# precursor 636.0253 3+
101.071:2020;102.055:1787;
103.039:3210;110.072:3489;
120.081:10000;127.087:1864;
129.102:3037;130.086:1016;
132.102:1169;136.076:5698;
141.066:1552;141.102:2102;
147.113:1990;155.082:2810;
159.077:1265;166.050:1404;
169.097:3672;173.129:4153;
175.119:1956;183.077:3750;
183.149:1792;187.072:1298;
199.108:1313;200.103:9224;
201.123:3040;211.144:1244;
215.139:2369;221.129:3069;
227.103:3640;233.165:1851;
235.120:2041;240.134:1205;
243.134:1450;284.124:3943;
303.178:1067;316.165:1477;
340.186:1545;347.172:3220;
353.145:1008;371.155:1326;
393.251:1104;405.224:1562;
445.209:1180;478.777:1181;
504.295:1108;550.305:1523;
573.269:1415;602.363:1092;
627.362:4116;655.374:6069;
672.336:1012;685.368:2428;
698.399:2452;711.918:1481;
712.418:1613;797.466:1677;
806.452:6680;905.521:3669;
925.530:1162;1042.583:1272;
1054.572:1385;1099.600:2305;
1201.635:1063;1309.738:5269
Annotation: 175.119 (y1), 303.178 (y2), 602.363 (y5), 806.452 (y7), 905.521 (y8), 1042.583 (y9), 1099.600 (y10), 550.305 (y10(2+)), 1309.738 (y12), 655.374 (y12(2+)), 711.918 (y13(2+)), 201.123 (b2), 240.134 (b3-H2O), 173.129 (a2), 284.124 (int(GPE)), 340.186 (int(PEL)), 371.155 (int(SGPE)), 405.224 (int(PLGH)), 504.295 (int(PLGHV)), 101.071 (immonium Q), 102.055 (immonium E), 110.072 (immonium H), 120.081 (immonium F), 712.418 (y13(2+) isotope)
Candidate peptides:
  ISGPELPLGHVGFSLVQR | 0.99
Mass error: +3.6 ppm
Explained intensity: 44%
Cleavages seen: 10 of 17
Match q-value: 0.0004
Stretches of unproven order: I1-S2, G3-E5, P7-L8, G12-F13, S14-V16

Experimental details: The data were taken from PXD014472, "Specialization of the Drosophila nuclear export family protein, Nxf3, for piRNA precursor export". Taxon: Drosophila melanogaster. Digestion enzyme: trypsin. Fragmentation was carried out by HCD, with Q Exactive HF as the instrument.